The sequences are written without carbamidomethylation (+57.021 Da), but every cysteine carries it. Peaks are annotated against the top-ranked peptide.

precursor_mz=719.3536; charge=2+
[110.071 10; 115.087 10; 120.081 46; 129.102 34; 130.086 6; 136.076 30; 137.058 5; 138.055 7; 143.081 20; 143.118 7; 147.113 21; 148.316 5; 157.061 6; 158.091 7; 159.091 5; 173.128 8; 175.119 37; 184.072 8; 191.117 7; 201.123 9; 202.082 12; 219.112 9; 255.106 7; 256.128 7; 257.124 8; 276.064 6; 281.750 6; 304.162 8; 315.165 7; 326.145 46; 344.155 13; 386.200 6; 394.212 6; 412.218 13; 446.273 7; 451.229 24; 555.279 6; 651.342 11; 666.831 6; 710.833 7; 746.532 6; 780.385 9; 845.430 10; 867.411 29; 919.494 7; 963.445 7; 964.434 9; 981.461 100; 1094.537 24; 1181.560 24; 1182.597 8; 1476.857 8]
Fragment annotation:
m/z 175.119: y1 +R
m/z 304.162: y2 +E
m/z 451.229: y3 +F
m/z 651.342: y5 +TV
m/z 780.385: y6 +E
m/z 867.411: y7 +S
m/z 981.461: y8 +N
m/z 1094.537: y9 +I
m/z 1181.560: y10 +S
m/z 143.081: b2 +AA
m/z 257.124: b3 +N
m/z 344.155: b4 +S
m/z 158.091: y1-NH3
m/z 963.445: y8-H2O
m/z 964.434: y8-NH3
m/z 326.145: b4-H2O
m/z 115.087: a2
m/z 710.833: parent-NH3^2+
m/z 173.128: internal SI-CO
m/z 184.072: internal NS-H2O
m/z 201.123: internal SI
m/z 202.082: internal NS
m/z 315.165: internal NSI
m/z 386.200: internal ANSI
m/z 120.081: imm(F)
ID: AANSINSETVFER [99%]
Elemental formula: C60H96N18O23; Intensity explained: 66%; Bond coverage: 10 of 12; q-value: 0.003; Protein match: Sterol carrier protein 2 (TRIADDRAFT_59384, B3S4X7); Position in protein: 413-425; Peptide ends: one end was not made by the enzyme; Order not shown by the fragments: T9-V10

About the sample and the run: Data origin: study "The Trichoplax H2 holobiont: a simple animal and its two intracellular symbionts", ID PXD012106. Source species: Trichoplax sp. H2. Recorded for this sample: material: whole animals. For digestion, trypsin was used. Note that the data were acquired on Q Exactive with HCD fragmentation.